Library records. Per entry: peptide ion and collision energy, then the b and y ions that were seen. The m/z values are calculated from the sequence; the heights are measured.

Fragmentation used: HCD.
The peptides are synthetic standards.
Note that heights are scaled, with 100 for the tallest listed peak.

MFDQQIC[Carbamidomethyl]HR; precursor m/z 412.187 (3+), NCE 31
156.593 1 y2++
175.119 100 y1+
236.608 3 y3++
279.116 7 b2+
312.178 25 y2+
357.179 2 y5++
421.208 9 y6++
472.209 60 y3+
478.722 34 y7++
522.202 4 b4+
552.256 46 y8++
585.293 36 y4+
650.260 2 b5+
713.351 38 y5+
763.344 1 b6+
841.410 7 y6+
923.375 1 b7+
956.437 6 y7+

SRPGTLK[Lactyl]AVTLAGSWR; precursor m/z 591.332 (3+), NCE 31
175.119 43 y1+
244.140 27 b2+
345.190 10 y6++
406.735 17 b7++
442.253 28 b8++
445.248 24 y8++
448.230 13 y3+
491.788 23 b9++
499.262 9 b5+
505.252 30 y4+
542.311 28 b10++
576.289 52 y5+
612.346 10 b6+
637.367 1 y11++
689.373 43 y6+
790.421 59 y7+
799.438 1 b15++
812.462 13 b7+
883.500 16 b8+
889.489 100 y8+
960.526 13 y9+
982.568 10 b9+
1083.616 5 b10+
1160.642 1 y10+

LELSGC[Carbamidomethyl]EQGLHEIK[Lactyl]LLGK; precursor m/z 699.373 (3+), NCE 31
147.113 14 y1+
204.134 36 y2+
243.134 100 b2+
317.218 16 y3+
356.218 17 b3+
372.255 1 y6++
430.302 15 y4+
443.250 5 b4+
505.306 7 y8++
630.419 8 y5+
654.388 3 y11++
660.302 4 b6+
718.909 11 y12++
743.503 4 y6+
827.435 7 y14++
872.545 6 y7+
890.451 9 b15++
1009.604 9 y8+
1087.509 2 b10+
1179.710 12 y10+
1307.768 1 y11+
1436.811 3 y12+

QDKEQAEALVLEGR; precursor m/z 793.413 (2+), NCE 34
175.119 100 y1+
244.093 5 b2+
361.183 44 y3+
474.267 78 y4+
573.336 62 y5+
686.420 64 y6+
757.457 49 y7+
886.499 77 y8+

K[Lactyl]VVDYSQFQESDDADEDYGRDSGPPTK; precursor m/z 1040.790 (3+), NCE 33
147.113 47 y1+
300.192 100 b2+
442.266 56 y4+
499.287 61 y5+
514.287 62 b4+
586.320 62 y6+
1077.532 75 y10+
1321.602 58 y12+

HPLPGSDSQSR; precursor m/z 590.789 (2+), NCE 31
175.119 28 y1+
235.119 63 b2+
340.154 1 y6++
348.203 18 b3+
390.210 1 y3+
396.188 2 b8++
417.191 50 y8++
460.217 3 b9++
473.733 9 y9++
477.242 20 y4+
522.259 22 y10++
592.269 2 y5+
679.301 2 y6+
704.336 1 b7+
736.322 5 y7+
791.368 2 b8+
833.375 100 y8+
946.459 29 y9+
1043.512 36 y10+